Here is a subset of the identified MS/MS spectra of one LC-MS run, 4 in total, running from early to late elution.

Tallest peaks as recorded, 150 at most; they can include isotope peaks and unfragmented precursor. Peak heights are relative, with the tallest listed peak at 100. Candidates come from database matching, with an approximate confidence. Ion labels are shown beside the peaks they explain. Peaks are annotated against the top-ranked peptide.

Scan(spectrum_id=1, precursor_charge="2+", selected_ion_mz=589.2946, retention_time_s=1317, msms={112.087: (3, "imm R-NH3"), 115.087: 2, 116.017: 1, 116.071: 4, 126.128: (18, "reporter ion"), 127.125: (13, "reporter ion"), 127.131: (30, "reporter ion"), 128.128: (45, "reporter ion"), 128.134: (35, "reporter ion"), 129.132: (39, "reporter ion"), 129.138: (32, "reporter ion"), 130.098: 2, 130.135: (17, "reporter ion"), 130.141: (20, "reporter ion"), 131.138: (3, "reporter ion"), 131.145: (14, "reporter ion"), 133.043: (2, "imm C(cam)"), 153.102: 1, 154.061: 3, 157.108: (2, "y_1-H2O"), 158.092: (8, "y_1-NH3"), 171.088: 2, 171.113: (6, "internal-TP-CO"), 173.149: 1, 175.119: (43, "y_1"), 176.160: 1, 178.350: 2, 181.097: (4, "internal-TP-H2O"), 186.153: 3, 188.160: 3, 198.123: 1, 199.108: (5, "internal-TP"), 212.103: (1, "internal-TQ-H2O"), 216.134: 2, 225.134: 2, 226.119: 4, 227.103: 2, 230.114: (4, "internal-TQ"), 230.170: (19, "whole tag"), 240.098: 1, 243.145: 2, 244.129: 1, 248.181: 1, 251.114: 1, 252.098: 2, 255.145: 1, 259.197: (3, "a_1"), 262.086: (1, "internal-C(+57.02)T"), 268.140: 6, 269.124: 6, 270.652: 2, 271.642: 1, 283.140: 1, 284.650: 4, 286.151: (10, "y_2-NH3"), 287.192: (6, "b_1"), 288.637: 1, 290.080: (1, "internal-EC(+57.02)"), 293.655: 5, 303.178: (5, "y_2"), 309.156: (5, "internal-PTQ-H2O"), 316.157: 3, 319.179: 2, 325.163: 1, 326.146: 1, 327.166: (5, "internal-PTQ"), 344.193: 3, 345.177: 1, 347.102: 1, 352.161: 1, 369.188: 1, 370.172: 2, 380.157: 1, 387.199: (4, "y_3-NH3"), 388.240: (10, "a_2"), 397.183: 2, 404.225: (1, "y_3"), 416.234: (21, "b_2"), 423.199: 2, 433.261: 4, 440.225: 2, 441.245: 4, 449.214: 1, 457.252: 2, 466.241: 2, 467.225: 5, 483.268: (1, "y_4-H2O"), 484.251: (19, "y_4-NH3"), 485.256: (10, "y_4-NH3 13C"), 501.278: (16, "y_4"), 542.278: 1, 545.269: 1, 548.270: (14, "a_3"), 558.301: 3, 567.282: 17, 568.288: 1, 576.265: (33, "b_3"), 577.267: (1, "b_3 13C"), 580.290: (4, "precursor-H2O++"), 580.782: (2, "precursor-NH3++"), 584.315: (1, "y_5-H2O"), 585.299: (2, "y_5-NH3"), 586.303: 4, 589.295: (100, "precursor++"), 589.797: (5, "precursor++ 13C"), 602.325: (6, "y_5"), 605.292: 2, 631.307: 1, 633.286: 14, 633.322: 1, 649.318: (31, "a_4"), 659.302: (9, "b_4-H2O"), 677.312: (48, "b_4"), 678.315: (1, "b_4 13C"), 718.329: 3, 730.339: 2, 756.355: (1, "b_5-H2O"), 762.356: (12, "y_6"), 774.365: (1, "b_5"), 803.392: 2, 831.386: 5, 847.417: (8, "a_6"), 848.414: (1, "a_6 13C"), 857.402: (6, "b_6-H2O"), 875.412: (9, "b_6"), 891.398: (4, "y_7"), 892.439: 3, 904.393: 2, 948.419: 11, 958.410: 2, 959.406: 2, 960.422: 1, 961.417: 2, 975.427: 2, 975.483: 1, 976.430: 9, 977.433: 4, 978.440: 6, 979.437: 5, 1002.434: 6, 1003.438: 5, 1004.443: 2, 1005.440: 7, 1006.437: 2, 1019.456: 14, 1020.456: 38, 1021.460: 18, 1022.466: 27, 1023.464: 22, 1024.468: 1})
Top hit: (+229.16)-GEC(+57.02)TPTQR (prob. 99%)
Mass error: -1.2 ppm; Neutral mass: 1176.575 Da; Residues the ladder does not order: none

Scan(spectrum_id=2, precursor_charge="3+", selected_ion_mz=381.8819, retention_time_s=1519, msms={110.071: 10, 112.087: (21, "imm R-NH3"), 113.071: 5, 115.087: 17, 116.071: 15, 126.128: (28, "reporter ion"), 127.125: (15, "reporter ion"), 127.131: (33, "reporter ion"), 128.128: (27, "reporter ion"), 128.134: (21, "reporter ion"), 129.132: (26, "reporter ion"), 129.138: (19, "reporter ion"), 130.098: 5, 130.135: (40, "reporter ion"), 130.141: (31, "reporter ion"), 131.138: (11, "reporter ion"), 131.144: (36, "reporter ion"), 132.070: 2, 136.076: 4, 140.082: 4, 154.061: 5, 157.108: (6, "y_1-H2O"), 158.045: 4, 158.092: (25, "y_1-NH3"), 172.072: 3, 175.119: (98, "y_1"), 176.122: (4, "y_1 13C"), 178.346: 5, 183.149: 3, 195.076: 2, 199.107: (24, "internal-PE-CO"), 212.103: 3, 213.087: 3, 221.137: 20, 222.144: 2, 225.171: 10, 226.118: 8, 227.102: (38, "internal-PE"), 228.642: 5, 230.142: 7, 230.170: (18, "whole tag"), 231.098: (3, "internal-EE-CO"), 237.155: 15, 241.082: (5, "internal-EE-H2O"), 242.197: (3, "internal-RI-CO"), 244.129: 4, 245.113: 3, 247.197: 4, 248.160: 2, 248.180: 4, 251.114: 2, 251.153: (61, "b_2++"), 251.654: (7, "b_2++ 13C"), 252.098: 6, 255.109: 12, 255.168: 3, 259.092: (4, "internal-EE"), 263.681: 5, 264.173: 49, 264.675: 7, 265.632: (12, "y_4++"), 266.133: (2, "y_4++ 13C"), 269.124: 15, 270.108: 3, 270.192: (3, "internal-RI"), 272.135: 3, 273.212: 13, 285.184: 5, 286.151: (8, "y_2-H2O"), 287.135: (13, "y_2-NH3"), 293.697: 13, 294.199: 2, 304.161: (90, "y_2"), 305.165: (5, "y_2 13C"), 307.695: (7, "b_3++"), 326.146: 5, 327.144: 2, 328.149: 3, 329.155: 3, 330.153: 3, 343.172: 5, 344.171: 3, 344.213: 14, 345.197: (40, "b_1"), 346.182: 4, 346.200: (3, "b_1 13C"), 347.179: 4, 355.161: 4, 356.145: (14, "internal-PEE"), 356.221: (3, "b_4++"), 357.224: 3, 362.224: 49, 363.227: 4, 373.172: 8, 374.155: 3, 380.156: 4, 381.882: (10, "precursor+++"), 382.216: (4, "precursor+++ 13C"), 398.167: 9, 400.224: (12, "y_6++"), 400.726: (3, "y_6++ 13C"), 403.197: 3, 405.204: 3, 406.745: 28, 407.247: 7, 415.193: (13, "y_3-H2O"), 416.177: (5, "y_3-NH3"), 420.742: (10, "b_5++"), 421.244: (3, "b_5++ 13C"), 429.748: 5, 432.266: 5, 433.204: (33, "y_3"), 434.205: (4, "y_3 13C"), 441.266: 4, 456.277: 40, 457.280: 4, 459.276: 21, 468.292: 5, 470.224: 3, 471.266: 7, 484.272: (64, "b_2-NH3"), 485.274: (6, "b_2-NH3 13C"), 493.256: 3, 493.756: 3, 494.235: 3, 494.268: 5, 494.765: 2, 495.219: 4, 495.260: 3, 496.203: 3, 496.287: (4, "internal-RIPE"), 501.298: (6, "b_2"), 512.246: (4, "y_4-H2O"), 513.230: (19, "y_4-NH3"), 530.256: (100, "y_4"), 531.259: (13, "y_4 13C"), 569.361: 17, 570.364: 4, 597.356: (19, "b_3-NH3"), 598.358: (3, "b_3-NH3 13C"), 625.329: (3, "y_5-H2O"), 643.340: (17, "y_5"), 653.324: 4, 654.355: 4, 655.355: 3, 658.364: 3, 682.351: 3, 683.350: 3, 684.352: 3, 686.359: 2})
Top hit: (+229.16)-DRIPEER (prob. 99%)
Mass error: -0.7 ppm; Neutral mass: 1142.624 Da; Residues the ladder does not order: none

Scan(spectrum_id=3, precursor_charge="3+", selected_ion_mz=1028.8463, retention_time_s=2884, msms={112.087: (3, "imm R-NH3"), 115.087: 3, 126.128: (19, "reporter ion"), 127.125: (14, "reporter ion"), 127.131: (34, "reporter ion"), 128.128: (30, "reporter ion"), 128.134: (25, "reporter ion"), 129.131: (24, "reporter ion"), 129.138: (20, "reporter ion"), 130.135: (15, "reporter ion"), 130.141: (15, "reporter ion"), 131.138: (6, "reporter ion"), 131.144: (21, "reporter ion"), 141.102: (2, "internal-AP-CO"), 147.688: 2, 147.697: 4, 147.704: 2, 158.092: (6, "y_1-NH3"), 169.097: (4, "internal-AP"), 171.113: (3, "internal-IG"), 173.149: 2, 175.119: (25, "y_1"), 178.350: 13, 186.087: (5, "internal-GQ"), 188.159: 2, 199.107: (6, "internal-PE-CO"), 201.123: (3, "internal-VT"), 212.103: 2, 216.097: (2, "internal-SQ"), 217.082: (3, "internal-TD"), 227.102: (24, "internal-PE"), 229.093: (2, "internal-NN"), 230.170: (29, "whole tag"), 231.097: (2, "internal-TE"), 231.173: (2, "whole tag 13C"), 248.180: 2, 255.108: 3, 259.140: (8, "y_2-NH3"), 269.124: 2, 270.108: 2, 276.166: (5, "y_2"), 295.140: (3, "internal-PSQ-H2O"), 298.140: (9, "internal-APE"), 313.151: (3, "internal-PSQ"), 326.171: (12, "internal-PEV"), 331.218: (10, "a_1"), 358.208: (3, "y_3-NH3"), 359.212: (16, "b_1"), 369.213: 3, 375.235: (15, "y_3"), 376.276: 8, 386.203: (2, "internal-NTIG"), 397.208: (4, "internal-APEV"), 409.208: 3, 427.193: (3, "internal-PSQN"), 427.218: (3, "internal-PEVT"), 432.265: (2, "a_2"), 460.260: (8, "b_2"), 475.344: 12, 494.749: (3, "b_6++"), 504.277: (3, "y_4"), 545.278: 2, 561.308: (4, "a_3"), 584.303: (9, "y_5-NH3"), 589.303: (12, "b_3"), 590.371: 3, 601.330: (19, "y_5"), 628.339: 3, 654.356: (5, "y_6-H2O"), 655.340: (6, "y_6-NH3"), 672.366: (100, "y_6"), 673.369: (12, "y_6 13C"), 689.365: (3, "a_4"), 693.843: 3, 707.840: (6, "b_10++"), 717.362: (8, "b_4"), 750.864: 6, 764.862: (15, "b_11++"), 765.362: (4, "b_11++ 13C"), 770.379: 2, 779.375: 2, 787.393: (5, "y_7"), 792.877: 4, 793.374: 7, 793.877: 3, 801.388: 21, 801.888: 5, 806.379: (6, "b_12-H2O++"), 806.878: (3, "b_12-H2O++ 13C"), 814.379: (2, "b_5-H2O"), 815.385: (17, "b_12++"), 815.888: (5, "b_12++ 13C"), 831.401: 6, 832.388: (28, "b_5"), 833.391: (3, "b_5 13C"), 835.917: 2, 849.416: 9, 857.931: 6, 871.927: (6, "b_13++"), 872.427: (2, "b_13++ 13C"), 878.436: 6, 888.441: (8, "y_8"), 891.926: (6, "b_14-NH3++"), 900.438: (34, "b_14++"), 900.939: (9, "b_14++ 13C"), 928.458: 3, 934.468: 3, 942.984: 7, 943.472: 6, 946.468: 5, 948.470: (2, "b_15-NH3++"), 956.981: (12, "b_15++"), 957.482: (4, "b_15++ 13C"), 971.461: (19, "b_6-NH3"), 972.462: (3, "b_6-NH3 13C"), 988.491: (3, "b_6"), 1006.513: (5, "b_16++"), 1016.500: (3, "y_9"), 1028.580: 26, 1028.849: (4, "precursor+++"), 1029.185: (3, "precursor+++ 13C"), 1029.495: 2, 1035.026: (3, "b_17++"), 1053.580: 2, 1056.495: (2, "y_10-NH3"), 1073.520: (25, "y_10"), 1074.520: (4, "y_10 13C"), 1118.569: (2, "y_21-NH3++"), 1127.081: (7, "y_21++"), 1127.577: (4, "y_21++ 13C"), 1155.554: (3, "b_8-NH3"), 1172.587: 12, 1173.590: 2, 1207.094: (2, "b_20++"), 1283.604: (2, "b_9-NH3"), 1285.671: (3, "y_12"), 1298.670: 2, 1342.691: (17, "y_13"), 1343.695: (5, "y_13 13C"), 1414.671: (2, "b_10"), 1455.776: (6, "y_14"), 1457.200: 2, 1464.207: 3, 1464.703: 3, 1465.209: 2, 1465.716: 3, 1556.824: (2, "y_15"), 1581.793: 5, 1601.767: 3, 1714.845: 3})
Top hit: (+229.16)-ETEQDRPSQNNTIGLVGQTDAPEVTR (prob. 99%)
Mass error: -4.9 ppm; Neutral mass: 3083.517 Da; Residues the ladder does not order: P7-N10

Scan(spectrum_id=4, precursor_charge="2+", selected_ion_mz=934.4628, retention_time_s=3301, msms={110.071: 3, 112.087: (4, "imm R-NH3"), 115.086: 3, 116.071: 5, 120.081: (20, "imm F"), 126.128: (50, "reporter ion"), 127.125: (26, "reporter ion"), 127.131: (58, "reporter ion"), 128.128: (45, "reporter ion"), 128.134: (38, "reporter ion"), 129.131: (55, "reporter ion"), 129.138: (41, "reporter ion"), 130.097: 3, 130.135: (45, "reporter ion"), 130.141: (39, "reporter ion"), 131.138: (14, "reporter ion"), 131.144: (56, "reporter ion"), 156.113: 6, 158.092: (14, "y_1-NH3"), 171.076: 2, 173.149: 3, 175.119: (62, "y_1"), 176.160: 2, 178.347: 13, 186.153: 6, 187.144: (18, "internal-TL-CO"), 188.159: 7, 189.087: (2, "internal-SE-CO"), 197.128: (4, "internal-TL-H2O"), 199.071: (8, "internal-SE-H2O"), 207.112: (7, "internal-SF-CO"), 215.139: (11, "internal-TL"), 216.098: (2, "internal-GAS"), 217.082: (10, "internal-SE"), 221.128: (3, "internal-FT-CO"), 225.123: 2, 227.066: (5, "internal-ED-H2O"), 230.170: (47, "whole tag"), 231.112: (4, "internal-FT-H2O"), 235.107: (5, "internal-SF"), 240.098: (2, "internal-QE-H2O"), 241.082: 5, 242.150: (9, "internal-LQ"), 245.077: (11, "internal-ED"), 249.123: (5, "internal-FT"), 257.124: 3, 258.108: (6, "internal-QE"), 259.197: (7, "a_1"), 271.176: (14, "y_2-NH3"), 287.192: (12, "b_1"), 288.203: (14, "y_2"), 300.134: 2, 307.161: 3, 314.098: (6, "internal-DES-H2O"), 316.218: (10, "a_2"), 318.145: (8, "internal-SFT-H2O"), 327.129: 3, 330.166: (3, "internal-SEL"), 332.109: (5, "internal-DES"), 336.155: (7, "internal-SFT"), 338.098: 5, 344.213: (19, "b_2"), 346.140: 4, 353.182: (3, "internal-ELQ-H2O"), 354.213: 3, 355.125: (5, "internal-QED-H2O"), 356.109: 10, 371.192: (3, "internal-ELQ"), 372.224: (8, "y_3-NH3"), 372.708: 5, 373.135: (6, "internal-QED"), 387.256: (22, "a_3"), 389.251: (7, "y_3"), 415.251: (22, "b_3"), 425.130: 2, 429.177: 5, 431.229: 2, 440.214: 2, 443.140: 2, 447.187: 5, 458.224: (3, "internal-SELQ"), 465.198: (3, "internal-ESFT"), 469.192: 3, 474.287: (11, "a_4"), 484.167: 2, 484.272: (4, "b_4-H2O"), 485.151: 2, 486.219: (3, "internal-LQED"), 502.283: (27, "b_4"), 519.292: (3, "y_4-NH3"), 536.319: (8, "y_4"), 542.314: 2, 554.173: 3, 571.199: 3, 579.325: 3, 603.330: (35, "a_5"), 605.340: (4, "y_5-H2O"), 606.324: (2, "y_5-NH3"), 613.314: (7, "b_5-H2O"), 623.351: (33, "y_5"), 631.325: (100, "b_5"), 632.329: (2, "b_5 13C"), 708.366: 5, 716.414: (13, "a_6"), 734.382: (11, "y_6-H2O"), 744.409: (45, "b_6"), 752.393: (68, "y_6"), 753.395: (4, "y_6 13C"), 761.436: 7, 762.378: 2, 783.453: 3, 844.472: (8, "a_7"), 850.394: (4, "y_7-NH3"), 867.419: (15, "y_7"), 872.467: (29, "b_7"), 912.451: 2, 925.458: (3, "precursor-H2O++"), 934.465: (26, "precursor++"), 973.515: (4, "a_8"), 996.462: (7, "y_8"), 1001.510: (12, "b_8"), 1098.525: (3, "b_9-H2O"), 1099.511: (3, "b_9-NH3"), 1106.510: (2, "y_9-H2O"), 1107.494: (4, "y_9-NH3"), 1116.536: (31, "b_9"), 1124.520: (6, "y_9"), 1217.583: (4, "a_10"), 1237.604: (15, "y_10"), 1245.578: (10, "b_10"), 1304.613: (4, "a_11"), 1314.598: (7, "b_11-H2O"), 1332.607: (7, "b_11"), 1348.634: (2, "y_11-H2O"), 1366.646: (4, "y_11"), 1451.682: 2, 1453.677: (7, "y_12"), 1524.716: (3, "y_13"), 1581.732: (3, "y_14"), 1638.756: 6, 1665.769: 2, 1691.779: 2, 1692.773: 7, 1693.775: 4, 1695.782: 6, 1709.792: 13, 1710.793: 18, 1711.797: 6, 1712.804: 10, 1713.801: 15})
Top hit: (+229.16)-GGASELQEDESFTLR (prob. 99%)
Mass error: -2.8 ppm; Neutral mass: 1866.911 Da; Residues the ladder does not order: none

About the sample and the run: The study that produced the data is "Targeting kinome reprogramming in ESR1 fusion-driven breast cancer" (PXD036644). Species in the dataset: Homo sapiens and Mus musculus. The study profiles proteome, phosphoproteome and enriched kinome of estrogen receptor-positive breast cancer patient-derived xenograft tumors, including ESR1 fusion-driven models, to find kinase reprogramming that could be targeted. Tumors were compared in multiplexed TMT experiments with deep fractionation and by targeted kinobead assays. Conditions of this sample: material: patient-derived xenograft tumor; clinical group: ER-positive breast cancer; fraction: 05. The protein sample was treated with trypsin for digestion. Spectra were recorded on LTQ Orbitrap using HCD fragmentation.